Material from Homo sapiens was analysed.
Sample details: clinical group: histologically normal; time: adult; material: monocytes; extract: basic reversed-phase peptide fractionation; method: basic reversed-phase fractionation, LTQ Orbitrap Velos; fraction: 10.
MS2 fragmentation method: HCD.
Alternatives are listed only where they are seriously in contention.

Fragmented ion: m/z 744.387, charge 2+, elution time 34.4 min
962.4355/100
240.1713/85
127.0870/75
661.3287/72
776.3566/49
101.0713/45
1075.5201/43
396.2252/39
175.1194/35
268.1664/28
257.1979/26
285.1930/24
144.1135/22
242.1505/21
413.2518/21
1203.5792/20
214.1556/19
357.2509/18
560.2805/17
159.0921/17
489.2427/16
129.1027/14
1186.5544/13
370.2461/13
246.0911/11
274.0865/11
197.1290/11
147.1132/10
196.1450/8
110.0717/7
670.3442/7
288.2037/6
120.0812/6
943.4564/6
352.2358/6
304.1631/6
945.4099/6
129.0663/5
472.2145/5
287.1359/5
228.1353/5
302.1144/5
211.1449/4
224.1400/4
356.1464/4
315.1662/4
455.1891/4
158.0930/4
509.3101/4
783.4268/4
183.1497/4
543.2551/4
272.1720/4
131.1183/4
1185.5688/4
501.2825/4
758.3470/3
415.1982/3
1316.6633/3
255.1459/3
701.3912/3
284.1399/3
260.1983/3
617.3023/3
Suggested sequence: [+43.0058]-KLQIWDTAGQER (confidence 55%); or [+43.0058]-KIQLWDTAGQER (confidence 20%); or [+43.0058]-KLQLWDTAGQER (confidence 20%)
Leucine and isoleucine cannot be told apart here.
Precursor neutral mass: 1486.759 Da
Labelled peaks (best match): [(175.1194, "y1"), (304.1631, "y2"), (489.2427, "y4"), (560.2805, "y5"), (661.3287, "y6"), (776.3566, "y7"), (962.4355, "y8"), (1075.5201, "y9"), (1203.5792, "y10"), (1316.6633, "y11"), (285.1930, "b2"), (413.2518, "b3"), (158.0930, "y1-NH3"), (287.1359, "y2-NH3"), (415.1982, "y3-NH3"), (472.2145, "y4-NH3"), (543.2551, "y5-NH3"), (758.3470, "y7-H2O"), (945.4099, "y8-NH3"), (1185.5688, "y10-H2O"), (1186.5544, "y10-NH3"), (268.1664, "b2-NH3"), (396.2252, "b3-NH3"), (509.3101, "b4-NH3"), (144.1135, "a1"), (257.1979, "a2"), (129.0663, "int(AG)"), (214.1556, "int(LQ-CO)"), (242.1505, "int(LQ)"), (302.1144, "int(WD)"), (101.0713, "imm. Q"), (159.0921, "imm. W")]